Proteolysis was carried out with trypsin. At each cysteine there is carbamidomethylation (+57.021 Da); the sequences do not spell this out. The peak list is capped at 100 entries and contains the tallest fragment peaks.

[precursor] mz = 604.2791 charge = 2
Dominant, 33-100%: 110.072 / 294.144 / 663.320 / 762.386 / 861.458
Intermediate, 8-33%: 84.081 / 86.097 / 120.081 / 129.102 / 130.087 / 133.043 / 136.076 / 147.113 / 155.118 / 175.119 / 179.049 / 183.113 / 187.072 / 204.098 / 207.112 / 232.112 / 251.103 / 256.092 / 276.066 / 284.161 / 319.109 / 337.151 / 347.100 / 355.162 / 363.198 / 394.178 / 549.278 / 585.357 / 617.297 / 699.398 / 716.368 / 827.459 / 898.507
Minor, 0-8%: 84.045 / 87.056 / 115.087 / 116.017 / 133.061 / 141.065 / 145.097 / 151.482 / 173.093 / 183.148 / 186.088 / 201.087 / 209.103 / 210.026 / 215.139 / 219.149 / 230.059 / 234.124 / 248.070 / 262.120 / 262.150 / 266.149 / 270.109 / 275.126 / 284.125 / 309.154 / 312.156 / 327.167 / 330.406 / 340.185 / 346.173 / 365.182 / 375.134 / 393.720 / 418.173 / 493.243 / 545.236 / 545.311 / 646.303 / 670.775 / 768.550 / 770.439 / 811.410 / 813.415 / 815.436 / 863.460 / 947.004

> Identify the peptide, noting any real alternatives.
AN[Deamidated]CVVNWTSR
Confidence: very high, 98%

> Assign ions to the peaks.
imm(N) 87.056
imm(C(cam)) 133.043
y1 175.119
b2 187.072
y2 262.150
a3 319.109
y3-NH3 346.173
b3 347.100
y3 363.198
N[Deamidated]CV internal 375.134
b5 545.236
y4 549.278
y5-NH3 646.303
y5 663.320
y6 762.386
y7 861.458

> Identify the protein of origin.
Outer membrane protein (B0X41_01985, A0AB36KDL6, Helicobacter pylori), residues 128 to 137; number of other genes with the same peptide: 39.